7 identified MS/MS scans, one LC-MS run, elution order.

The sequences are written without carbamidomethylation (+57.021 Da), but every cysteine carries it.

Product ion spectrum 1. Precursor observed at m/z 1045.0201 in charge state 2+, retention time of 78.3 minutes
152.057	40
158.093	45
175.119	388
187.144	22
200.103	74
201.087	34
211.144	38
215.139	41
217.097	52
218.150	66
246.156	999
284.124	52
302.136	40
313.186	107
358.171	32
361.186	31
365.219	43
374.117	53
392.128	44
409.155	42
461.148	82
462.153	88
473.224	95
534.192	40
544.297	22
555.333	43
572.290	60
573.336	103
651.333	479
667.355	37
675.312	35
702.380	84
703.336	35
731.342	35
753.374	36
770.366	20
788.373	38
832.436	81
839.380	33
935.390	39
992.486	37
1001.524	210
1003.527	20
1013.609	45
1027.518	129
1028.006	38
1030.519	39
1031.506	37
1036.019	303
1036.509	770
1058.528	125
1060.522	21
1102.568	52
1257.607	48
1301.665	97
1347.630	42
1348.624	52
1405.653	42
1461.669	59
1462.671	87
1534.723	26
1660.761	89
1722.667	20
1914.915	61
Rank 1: QAIVSSSDSRPEALAAMAER (0.90)
Calculated mass: 2088.0270 Da
Precursor error: -0.6 ppm
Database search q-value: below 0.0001
Order not shown by the fragments: Q1-A2, V4-D8, S9-R10, P11-E12, A13-E19
Assigned peaks:
152.057	40	n/a
158.093	45	y1-17
175.119	388	y1
187.144	22	n/a
200.103	74	b2
201.087	34	int. EA
211.144	38	n/a
215.139	41	n/a
217.097	52	n/a
218.150	66	n/a
246.156	999	n/a
284.124	52	n/a
302.136	40	n/a
313.186	107	b3
358.171	32	y3-17
361.186	31	n/a
365.219	43	n/a
374.117	53	n/a
392.128	44	n/a
409.155	42	n/a
461.148	82	n/a
462.153	88	n/a
473.224	95	n/a
534.192	40	n/a
544.297	22	n/a
555.333	43	n/a
572.290	60	n/a
573.336	103	n/a
651.333	479	y12^2+
667.355	37	n/a
675.312	35	n/a
702.380	84	n/a
703.336	35	n/a
731.342	35	n/a
753.374	36	n/a
770.366	20	b8-18
788.373	38	b8
832.436	81	y8
839.380	33	n/a
935.390	39	n/a
992.486	37	n/a
1001.524	210	n/a
1003.527	20	n/a
1013.609	45	n/a
1027.518	129	n/a
1028.006	38	n/a
1030.519	39	n/a
1031.506	37	b10
1036.019	303	parent-18^2+
1036.509	770	parent-17^2+
1058.528	125	y10
1060.522	21	n/a
1102.568	52	n/a
1257.607	48	b12
1301.665	97	y12
1347.630	42	n/a
1348.624	52	n/a
1405.653	42	n/a
1461.669	59	n/a
1462.671	87	n/a
1534.723	26	n/a
1660.761	89	y16-17
1722.667	20	n/a
1914.915	61	b19

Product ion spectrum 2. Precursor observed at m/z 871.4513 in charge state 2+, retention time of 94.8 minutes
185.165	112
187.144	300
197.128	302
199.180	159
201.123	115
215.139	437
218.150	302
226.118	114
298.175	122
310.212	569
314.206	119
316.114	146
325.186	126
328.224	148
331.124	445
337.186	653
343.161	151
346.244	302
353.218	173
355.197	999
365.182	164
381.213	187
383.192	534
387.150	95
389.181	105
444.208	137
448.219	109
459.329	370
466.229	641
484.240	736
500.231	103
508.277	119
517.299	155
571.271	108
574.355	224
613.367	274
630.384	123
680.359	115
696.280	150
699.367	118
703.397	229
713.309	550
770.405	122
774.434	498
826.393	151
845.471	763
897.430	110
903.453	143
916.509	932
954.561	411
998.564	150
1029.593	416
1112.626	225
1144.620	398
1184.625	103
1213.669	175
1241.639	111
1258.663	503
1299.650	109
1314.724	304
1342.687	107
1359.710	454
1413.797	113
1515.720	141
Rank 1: [Gln->pyro-Glu]-QGTITNDLAAAEDLKAK (0.99)
Calculated mass: 1740.8894 Da
Precursor error: -0.8 ppm
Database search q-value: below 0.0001
Order not shown by the fragments: Q1-I4, A16-K17
Assigned peaks:
185.165	112	n/a
187.144	300	n/a
197.128	302	n/a
199.180	159	n/a
201.123	115	y2-17
215.139	437	n/a
218.150	302	y2
226.118	114	n/a
298.175	122	n/a
310.212	569	n/a
314.206	119	n/a
316.114	146	int. AED
325.186	126	n/a
328.224	148	n/a
331.124	445	int. TND
337.186	653	n/a
343.161	151	int. NDL
346.244	302	y3
353.218	173	n/a
355.197	999	a4
365.182	164	b4-18
381.213	187	n/a
383.192	534	b4
387.150	95	int. AAED
389.181	105	n/a
444.208	137	int. ITND
448.219	109	n/a
459.329	370	y4
466.229	641	b5-18
484.240	736	b5
500.231	103	n/a
508.277	119	n/a
517.299	155	n/a
571.271	108	n/a
574.355	224	y5
613.367	274	n/a
630.384	123	n/a
680.359	115	y13^2+
696.280	150	b7-17
699.367	118	n/a
703.397	229	y6
713.309	550	b7
770.405	122	n/a
774.434	498	y7
826.393	151	b8
845.471	763	y8
897.430	110	b9
903.453	143	n/a
916.509	932	y9
954.561	411	n/a
998.564	150	n/a
1029.593	416	y10
1112.626	225	n/a
1144.620	398	y11
1184.625	103	n/a
1213.669	175	n/a
1241.639	111	y12-17
1258.663	503	y12
1299.650	109	n/a
1314.724	304	n/a
1342.687	107	y13-17
1359.710	454	y13
1413.797	113	n/a
1515.720	141	n/a
Likely also present: ITIVTTGTPQVIEQIK (2+, m/z 871.01): b2 215.139, b3 328.224, y4 517.299, y5 630.384, y8 954.561, y10 1112.626, y11 1213.669, y12 1314.724, y13 1413.797

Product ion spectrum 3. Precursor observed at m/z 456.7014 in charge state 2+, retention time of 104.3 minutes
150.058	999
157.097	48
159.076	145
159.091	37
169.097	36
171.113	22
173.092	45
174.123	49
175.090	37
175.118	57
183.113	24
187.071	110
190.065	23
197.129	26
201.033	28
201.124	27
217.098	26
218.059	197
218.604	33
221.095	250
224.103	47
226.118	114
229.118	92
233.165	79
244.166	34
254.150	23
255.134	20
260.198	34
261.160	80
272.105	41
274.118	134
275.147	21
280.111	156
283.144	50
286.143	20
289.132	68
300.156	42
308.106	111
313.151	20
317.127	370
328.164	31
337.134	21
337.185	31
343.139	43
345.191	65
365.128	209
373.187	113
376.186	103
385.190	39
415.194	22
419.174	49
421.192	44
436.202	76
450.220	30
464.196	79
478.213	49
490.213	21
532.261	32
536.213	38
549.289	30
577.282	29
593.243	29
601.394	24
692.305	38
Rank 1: VGCFLDAM (0.99)
Calculated mass: 911.3881 Da
Precursor error: +0.1 ppm
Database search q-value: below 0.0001
Order not shown by the fragments: V1-G2
Assigned peaks:
150.058	999	y1
157.097	48	b2
159.076	145	n/a
159.091	37	n/a
169.097	36	n/a
171.113	22	n/a
173.092	45	n/a
174.123	49	n/a
175.090	37	n/a
175.118	57	n/a
183.113	24	n/a
187.071	110	n/a
190.065	23	n/a
197.129	26	n/a
201.033	28	n/a
201.124	27	n/a
217.098	26	n/a
218.059	197	n/a
218.604	33	n/a
221.095	250	y2
224.103	47	n/a
226.118	114	n/a
229.118	92	n/a
233.165	79	n/a
244.166	34	n/a
254.150	23	n/a
255.134	20	n/a
260.198	34	n/a
261.160	80	n/a
272.105	41	n/a
274.118	134	n/a
275.147	21	n/a
280.111	156	n/a
283.144	50	n/a
286.143	20	n/a
289.132	68	a3
300.156	42	int. LDA
308.106	111	n/a
313.151	20	n/a
317.127	370	b3
328.164	31	n/a
337.134	21	n/a
337.185	31	n/a
343.139	43	n/a
345.191	65	n/a
365.128	209	int. GCF
373.187	113	n/a
376.186	103	int. FLD
385.190	39	n/a
415.194	22	n/a
419.174	49	n/a
421.192	44	int. CFL
436.202	76	a4
450.220	30	n/a
464.196	79	b4
478.213	49	int. GCFL
490.213	21	n/a
532.261	32	n/a
536.213	38	n/a
549.289	30	a5
577.282	29	b5
593.243	29	n/a
601.394	24	n/a
692.305	38	b6

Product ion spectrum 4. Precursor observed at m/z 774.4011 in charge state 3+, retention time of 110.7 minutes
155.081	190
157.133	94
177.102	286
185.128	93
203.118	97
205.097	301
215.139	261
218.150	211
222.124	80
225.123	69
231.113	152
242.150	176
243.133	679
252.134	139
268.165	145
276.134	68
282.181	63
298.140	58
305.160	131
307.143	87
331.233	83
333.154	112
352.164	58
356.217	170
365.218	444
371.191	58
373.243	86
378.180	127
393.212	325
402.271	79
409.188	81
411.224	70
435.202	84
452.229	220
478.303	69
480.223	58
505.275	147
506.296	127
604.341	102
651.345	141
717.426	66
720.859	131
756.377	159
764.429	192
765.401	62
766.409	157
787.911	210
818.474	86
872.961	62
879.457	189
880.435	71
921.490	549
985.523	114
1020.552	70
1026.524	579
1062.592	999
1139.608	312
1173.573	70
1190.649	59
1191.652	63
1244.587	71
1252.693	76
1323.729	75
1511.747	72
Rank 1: GFFGAPGLPEDRLAAYQEAIAK (0.90)
Calculated mass: 2320.1852 Da
Precursor error: -1.6 ppm
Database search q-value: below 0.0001
Order not shown by the fragments: G1-F2, G7-L8, P9-E18, A21-K22
Assigned peaks:
155.081	190	n/a
157.133	94	n/a
177.102	286	a2
185.128	93	n/a
203.118	97	n/a
205.097	301	b2
215.139	261	n/a
218.150	211	y2
222.124	80	n/a
225.123	69	n/a
231.113	152	n/a
242.150	176	n/a
243.133	679	n/a
252.134	139	n/a
268.165	145	int. PGL
276.134	68	int. FGA
282.181	63	n/a
298.140	58	n/a
305.160	131	n/a
307.143	87	n/a
331.233	83	y3
333.154	112	n/a
352.164	58	b3
356.217	170	n/a
365.218	444	int. PGLP
371.191	58	n/a
373.243	86	n/a
378.180	127	n/a
393.212	325	n/a
402.271	79	y4
409.188	81	b4
411.224	70	n/a
435.202	84	n/a
452.229	220	a5
478.303	69	n/a
480.223	58	b5
505.275	147	n/a
506.296	127	n/a
604.341	102	n/a
651.345	141	n/a
717.426	66	n/a
720.859	131	n/a
756.377	159	n/a
764.429	192	n/a
765.401	62	n/a
766.409	157	n/a
787.911	210	y14^2+
818.474	86	n/a
872.961	62	y16^2+
879.457	189	n/a
880.435	71	n/a
921.490	549	y17^2+
985.523	114	y19^2+
1020.552	70	n/a
1026.524	579	n/a
1062.592	999	n/a
1139.608	312	n/a
1173.573	70	n/a
1190.649	59	n/a
1191.652	63	n/a
1244.587	71	n/a
1252.693	76	n/a
1323.729	75	n/a
1511.747	72	n/a

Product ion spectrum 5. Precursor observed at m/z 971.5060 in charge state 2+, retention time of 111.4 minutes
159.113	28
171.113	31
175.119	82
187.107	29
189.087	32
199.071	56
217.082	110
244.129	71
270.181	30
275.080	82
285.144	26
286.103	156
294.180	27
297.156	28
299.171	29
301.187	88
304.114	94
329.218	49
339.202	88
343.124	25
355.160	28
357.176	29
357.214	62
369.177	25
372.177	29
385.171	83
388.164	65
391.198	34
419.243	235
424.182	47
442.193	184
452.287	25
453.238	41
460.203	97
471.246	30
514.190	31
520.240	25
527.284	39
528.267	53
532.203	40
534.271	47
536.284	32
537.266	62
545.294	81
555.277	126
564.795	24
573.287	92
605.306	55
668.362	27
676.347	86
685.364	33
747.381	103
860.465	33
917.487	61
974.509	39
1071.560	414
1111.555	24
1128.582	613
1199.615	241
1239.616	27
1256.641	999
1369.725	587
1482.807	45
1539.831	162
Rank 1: SESVGIIGAGPGGLAAADMLR (0.99)
Calculated mass: 1940.9990 Da
Precursor error: -0.8 ppm
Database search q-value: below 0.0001
Order not shown by the fragments: S1-E2, M19-L20
Assigned peaks:
159.113	28	int. SV-28
171.113	31	int. GI
175.119	82	y1
187.107	29	int. SV
189.087	32	a2
199.071	56	b2-18
217.082	110	b2
244.129	71	int. SVG
270.181	30	int. VGI
275.080	82	n/a
285.144	26	n/a
286.103	156	b3-18
294.180	27	n/a
297.156	28	n/a
299.171	29	int. IGAG
301.187	88	n/a
304.114	94	b3
329.218	49	n/a
339.202	88	n/a
343.124	25	n/a
355.160	28	n/a
357.176	29	n/a
357.214	62	int. SVGI
369.177	25	n/a
372.177	29	n/a
385.171	83	b4-18
388.164	65	n/a
391.198	34	n/a
419.243	235	y3
424.182	47	n/a
442.193	184	b5-18
452.287	25	n/a
453.238	41	n/a
460.203	97	b5
471.246	30	n/a
514.190	31	n/a
520.240	25	n/a
527.284	39	y11-18^2+
528.267	53	n/a
532.203	40	n/a
534.271	47	y4
536.284	32	y11^2+
537.266	62	n/a
545.294	81	a6
555.277	126	b6-18
564.795	24	y12^2+
573.287	92	b6
605.306	55	y5
668.362	27	b7-18
676.347	86	y6
685.364	33	y15^2+
747.381	103	y7
860.465	33	y8
917.487	61	y9
974.509	39	y10
1071.560	414	y11
1111.555	24	y12-17
1128.582	613	y12
1199.615	241	y13
1239.616	27	y14-17
1256.641	999	y14
1369.725	587	y15
1482.807	45	y16
1539.831	162	y17

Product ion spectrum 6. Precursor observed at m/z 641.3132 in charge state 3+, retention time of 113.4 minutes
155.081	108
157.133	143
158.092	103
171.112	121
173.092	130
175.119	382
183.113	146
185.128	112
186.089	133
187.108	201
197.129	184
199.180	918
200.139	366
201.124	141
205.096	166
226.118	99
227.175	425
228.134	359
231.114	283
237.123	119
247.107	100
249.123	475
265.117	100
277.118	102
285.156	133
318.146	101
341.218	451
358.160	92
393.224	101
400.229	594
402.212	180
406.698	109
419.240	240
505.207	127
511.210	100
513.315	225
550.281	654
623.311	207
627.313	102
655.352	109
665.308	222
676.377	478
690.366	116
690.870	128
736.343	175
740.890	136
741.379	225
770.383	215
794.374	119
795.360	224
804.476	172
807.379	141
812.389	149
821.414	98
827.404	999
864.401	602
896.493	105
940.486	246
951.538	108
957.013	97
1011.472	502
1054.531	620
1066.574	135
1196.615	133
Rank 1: QVQDGVNAVFGAADMPFR (0.99)
Calculated mass: 1920.9152 Da
Precursor error: +1.3 ppm
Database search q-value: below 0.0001
Order not shown by the fragments: Q1-V2, Q3-V6, N7-A8, P16-F17
Assigned peaks:
155.081	108	n/a
157.133	143	n/a
158.092	103	y1-17
171.112	121	n/a
173.092	130	n/a
175.119	382	y1
183.113	146	n/a
185.128	112	n/a
186.089	133	n/a
187.108	201	n/a
197.129	184	n/a
199.180	918	n/a
200.139	366	a2
201.124	141	n/a
205.096	166	n/a
226.118	99	n/a
227.175	425	n/a
228.134	359	b2
231.114	283	n/a
237.123	119	n/a
247.107	100	n/a
249.123	475	n/a
265.117	100	n/a
277.118	102	n/a
285.156	133	int. VNA
318.146	101	n/a
341.218	451	n/a
358.160	92	n/a
393.224	101	n/a
400.229	594	n/a
402.212	180	y3-17
406.698	109	n/a
419.240	240	y3
505.207	127	n/a
511.210	100	b5-17
513.315	225	n/a
550.281	654	y4
623.311	207	n/a
627.313	102	b6
655.352	109	n/a
665.308	222	y5
676.377	478	n/a
690.366	116	n/a
690.870	128	n/a
736.343	175	y6
740.890	136	n/a
741.379	225	n/a
770.383	215	n/a
794.374	119	b8-18
795.360	224	b8-17
804.476	172	n/a
807.379	141	y7
812.389	149	b8
821.414	98	n/a
827.404	999	n/a
864.401	602	y8
896.493	105	n/a
940.486	246	n/a
951.538	108	n/a
957.013	97	n/a
1011.472	502	y9
1054.531	620	n/a
1066.574	135	n/a
1196.615	133	n/a
Likely also present: EFYTALEDFKYLPAGR (3+, m/z 640.66): b2 277.118, y4 400.229, y5 513.315, y6 676.377, y7 804.476, y8 951.538, y9 1066.574

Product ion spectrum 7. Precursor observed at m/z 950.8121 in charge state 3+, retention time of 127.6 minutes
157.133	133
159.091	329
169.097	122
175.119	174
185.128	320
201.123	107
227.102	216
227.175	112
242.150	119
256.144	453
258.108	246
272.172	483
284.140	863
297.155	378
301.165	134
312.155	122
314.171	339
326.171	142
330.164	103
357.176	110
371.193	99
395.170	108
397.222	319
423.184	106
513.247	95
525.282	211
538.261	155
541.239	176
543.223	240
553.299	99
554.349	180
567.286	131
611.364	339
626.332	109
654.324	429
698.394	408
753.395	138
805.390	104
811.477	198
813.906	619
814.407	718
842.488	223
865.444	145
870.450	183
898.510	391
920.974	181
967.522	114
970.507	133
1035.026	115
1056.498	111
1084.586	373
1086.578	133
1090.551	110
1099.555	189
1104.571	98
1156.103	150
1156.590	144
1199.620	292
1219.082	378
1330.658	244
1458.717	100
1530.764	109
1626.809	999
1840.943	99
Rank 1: AGEPWLQEVTLPAQMDWSLSGPGKPR (0.99)
Calculated mass: 2849.4170 Da
Precursor error: -0.9 ppm
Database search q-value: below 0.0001
Order not shown by the fragments: A1-E3, P4-W5, P12-A13, G21-K24
Assigned peaks:
157.133	133	n/a
159.091	329	immonium W
169.097	122	int. PA
175.119	174	y1
185.128	320	n/a
201.123	107	int. VT
227.102	216	int. EP
227.175	112	n/a
242.150	119	int. LQ
256.144	453	int. PW-28
258.108	246	b3
272.172	483	y2
284.140	863	int. PW
297.155	378	int. PAQ
301.165	134	n/a
312.155	122	int. EVT-18
314.171	339	n/a
326.171	142	n/a
330.164	103	int. EVT
357.176	110	int. QEV
371.193	99	int. LQE
395.170	108	n/a
397.222	319	int. PWL
423.184	106	n/a
513.247	95	a5
525.282	211	int. PWLQ
538.261	155	n/a
541.239	176	b5
543.223	240	int. PAQMD
553.299	99	n/a
554.349	180	n/a
567.286	131	n/a
611.364	339	y6
626.332	109	a6
654.324	429	b6
698.394	408	y7
753.395	138	int. PWLQEV
805.390	104	y15-17^2+
811.477	198	y8
813.906	619	y15^2+
814.407	718	y15^2+ isotope
842.488	223	n/a
865.444	145	n/a
870.450	183	y16^2+
898.510	391	y9
920.974	181	y17^2+
967.522	114	n/a
970.507	133	y18^2+
1035.026	115	y19^2+
1056.498	111	n/a
1084.586	373	y10
1086.578	133	n/a
1090.551	110	y20-17^2+
1099.555	189	n/a
1104.571	98	n/a
1156.103	150	n/a
1156.590	144	n/a
1199.620	292	y11
1219.082	378	n/a
1330.658	244	y12
1458.717	100	y13
1530.764	109	n/a
1626.809	999	y15
1840.943	99	y17

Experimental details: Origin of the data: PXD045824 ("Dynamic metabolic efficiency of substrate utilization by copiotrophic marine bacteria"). Species in the dataset: Alteromonas macleodii and Ruegeria pomeroyi DSS-3. Proteins were subjected to digestion with trypsin. Acquired on Orbitrap Fusion.